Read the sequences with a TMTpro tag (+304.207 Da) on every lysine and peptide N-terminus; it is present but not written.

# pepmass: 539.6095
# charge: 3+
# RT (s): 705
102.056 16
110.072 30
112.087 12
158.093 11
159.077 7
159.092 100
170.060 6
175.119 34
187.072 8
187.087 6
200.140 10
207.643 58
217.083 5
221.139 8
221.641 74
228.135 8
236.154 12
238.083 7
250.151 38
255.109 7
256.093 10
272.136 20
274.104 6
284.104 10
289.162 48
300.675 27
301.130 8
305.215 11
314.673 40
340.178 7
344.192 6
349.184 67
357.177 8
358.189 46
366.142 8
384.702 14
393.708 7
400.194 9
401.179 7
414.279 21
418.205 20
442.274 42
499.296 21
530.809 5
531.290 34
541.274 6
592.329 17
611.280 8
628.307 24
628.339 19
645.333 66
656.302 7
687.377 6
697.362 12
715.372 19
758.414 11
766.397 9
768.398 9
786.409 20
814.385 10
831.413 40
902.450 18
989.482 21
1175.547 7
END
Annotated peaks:
175.119  y1
289.162  y2
418.205  y3
531.290  y4
645.333  y5
831.413  y6
902.450  y7
989.482  y8
1175.547  y10
442.274  b1
221.641  b1^2+
499.296  b2
250.151  b2^2+
628.339  b3
314.673  b3^2+
715.372  b4
358.189  b4^2+
786.409  b5
393.708  b5^2+
158.093  y1-NH3
272.136  y2-NH3
400.194  y3-H2O
401.179  y3-NH3
628.307  y5-NH3
814.385  y6-NH3
697.362  b4-H2O
349.184  b4-H2O^2+
768.398  b5-H2O
384.702  b5-H2O^2+
414.279  a1
687.377  a4
758.414  a5
159.077  int(SA)
187.072  int(GE)
200.140  int(NL-CO)
217.083  int(ES)
228.135  int(NL)
256.093  int(GES-H2O)
274.104  int(GES)
301.130  int(WN)
357.177  int(NLE)
102.056  immonium E
110.072  immonium H
112.087  immonium R-NH3
159.092  immonium W
305.215  tag ion
Best hit: HGESAWNLENR
Confidence in the match: 0.99
Modified residues: only the fixed ones
Molecular formula: C63[13C]7H106N20[15N]2O22
Calculated mass: 1615.8028 Da
Precursor error: +2.4 ppm
Cleavages seen: 10 of 10
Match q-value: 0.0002
Protein: Phosphoglycerate mutase 1 (Pgam1, Q9DBJ1)
Species: Mus musculus
Order not shown by the fragments: none

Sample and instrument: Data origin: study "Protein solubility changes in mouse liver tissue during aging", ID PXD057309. The sample was sourced from Mus musculus. Sample details: run type: fraction series; material: liver; fraction: 22. Cleaved with trypsin. Precursors were fragmented using HCD; instrument: Orbitrap Exploris 480.